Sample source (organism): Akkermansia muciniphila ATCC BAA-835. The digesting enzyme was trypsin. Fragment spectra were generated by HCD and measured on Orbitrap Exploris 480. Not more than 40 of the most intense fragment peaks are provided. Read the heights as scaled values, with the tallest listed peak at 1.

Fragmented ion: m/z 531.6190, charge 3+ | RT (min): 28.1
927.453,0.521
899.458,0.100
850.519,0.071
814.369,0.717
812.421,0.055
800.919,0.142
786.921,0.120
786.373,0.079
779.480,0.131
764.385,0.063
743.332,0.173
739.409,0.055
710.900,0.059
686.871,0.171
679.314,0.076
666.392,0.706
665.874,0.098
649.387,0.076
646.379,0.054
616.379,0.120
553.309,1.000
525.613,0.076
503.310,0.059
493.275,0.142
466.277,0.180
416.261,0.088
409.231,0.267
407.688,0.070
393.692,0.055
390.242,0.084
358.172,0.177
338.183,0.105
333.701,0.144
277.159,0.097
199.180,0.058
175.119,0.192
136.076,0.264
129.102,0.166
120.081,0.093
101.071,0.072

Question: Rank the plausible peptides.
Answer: DGEDRGLALLSKYR
How sure: 0.99
Alternative assignments: none close

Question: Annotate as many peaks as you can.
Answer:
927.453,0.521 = b9
899.458,0.100 = a9
850.519,0.071 = y7
814.369,0.717 = b8
812.421,0.055 = unknown
800.919,0.142 = unknown
786.921,0.120 = unknown
786.373,0.079 = a8
779.480,0.131 = y6
764.385,0.063 = unknown
743.332,0.173 = b7
739.409,0.055 = y13++
710.900,0.059 = y12++
686.871,0.171 = unknown
679.314,0.076 = unknown
666.392,0.706 = y5
665.874,0.098 = unknown
649.387,0.076 = unknown
646.379,0.054 = y11++
616.379,0.120 = unknown
553.309,1.000 = y4
525.613,0.076 = precursor-H2O+++
503.310,0.059 = unknown
493.275,0.142 = y13+++
466.277,0.180 = y3
416.261,0.088 = unknown
409.231,0.267 = unknown
407.688,0.070 = b8++
393.692,0.055 = unknown
390.242,0.084 = y6++
358.172,0.177 = unknown
338.183,0.105 = y2
333.701,0.144 = y5++
277.159,0.097 = y4++
199.180,0.058 = unknown
175.119,0.192 = y1
136.076,0.264 = Y immonium
129.102,0.166 = unknown
120.081,0.093 = unknown
101.071,0.072 = unknown